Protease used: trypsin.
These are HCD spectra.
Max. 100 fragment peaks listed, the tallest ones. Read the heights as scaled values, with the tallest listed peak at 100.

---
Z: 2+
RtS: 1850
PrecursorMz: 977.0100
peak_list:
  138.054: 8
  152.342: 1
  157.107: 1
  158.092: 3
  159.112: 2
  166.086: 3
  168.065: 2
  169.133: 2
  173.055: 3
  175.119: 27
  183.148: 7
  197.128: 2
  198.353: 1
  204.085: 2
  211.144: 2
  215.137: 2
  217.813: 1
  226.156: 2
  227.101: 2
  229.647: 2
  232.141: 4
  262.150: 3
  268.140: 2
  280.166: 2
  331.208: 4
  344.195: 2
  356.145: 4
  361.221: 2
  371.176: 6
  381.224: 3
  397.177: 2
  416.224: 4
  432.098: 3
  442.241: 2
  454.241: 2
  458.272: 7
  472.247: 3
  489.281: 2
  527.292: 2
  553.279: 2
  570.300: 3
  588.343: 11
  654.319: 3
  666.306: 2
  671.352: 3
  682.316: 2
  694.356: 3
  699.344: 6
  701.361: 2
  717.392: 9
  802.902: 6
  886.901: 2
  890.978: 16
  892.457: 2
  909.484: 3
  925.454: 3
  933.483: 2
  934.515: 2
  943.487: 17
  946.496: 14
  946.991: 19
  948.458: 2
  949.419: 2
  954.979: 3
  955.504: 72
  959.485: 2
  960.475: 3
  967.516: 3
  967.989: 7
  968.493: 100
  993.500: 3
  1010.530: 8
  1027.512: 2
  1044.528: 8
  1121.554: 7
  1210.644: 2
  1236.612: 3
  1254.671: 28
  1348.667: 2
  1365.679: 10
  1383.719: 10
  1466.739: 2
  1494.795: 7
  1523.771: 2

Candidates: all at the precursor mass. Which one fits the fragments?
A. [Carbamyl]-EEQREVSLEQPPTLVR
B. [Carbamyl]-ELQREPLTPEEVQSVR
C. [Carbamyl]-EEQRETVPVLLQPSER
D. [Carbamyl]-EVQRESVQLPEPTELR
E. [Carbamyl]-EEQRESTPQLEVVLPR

B, sequence [Carbamyl]-ELQREPLTPEEVQSVR.

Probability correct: 99%
Peaks accounted for:
| m/z | ion |
|---|---|
| 968.49 | p-17^2 |
| 1254.67 | y11 |
| 175.12 | y1 |
| 943.49 | y8 |
| 890.98 | y15^2 |
| 588.34 | y5 |
| 1365.68 | b11 |
| 1383.72 | y12 |
| 717.39 | y6 |
| 1010.53 | b8 |
| 1044.53 | y9 |
| 183.15 | int PL-28 |
| 967.99 | p-18^2 |
| 699.34 | b5 |
| 356.15 | int PEE |
| 158.09 | y1-17 |
| 570.30 | b4 |
| 173.06 | b1 |
| 1236.61 | b10 |
| 671.35 | a5 |
| 472.25 | y8^2 |
| 909.48 | b7 |
| 993.50 | b8-17 |
| 344.20 | y3-17 |
| 892.46 | b7-17 |
| 553.28 | b4-17 |
| 397.18 | b3-17 |
| 489.28 | y4 |
| 1027.51 | y9-17 |
| 682.32 | b5-17 |
| 361.22 | y3 |
| 227.10 | int EP |
| 211.14 | int PL |
| 527.29 | int LQRE |
| 157.11 | y1-18 |